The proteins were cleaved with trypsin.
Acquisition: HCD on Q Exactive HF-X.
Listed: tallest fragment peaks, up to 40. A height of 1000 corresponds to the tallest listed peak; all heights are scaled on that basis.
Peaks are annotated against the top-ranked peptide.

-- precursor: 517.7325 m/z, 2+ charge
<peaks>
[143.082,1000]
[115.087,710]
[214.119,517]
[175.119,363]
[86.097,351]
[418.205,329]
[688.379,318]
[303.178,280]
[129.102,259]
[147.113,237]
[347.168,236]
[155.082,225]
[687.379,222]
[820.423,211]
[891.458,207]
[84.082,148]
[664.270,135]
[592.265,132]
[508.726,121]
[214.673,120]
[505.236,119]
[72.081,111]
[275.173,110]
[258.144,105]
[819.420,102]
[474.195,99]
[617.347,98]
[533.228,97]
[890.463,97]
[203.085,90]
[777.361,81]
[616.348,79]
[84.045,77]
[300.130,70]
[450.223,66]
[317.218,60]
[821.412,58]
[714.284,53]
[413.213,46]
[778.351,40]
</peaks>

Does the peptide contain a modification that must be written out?
The answer is no.

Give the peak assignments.
175.119  y1
86.097  L/I immonium
418.205  y3
303.178  y2
664.270  y5
508.726  parent-H2O^2
533.228  y4
777.361  y6
84.045  E-H2O immonium
714.284  b6-H2O

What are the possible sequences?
{"QEIMDDQR": 0.99}

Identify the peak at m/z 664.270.
The peak at m/z 664.270 is assigned to y5, which represents the last 5 residues (MDDQR), charge 1+.

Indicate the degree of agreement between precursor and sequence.
With a calculated m/z of 517.7322, the error comes to +0.6 ppm.